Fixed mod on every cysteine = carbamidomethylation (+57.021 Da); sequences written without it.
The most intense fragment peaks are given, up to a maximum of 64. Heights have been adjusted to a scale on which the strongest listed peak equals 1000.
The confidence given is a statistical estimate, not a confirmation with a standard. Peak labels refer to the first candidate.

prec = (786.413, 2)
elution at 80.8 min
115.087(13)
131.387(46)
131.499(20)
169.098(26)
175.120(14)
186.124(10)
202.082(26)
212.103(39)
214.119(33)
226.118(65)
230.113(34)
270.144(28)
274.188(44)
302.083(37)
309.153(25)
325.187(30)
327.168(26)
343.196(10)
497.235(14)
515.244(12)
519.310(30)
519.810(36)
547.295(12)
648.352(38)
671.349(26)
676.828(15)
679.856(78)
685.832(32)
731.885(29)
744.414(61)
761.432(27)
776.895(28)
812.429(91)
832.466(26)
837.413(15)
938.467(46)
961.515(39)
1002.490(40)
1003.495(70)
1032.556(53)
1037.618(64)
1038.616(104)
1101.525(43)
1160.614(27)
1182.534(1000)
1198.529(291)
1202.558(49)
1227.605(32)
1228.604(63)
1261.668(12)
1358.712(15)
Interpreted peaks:
ion	m/z
y1	175.120
y2	274.188
y5	547.295
y6	648.352
y7	761.432
y8	832.466
y9	961.515
y10	1032.556
y11	1160.614
y12	1261.668
y13	1358.712
y13^2	679.856
b2	214.119
b12	1227.605
y7-17	744.414
y13-17^2	671.349
a2	186.124
ID: VNPTQAEALTMAAVR
Match confidence: 0.98
Elemental formula: C66H114N20O22S
Calculated monoisotopic mass: 1570.8137 Da
Intensity explained: 18%
Cleavages seen: 12 of 14
Precursor neutral mass: 1570.811 Da

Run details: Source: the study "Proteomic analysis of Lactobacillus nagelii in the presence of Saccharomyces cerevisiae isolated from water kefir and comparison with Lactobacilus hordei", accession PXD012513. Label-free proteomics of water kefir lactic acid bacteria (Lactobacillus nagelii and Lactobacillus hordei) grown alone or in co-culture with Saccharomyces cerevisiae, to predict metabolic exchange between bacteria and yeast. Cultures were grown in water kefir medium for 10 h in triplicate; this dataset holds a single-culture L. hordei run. Conditions of this sample: organism: Liquorilactobacillus hordei; strain: TMW 1.1822; material: whole culture cells; treatment: none (single culture); time: 10 hour; medium: water kefir medium. The sample was digested using trypsin. Fragmentation by HCD; spectra measured on Q Exactive HF.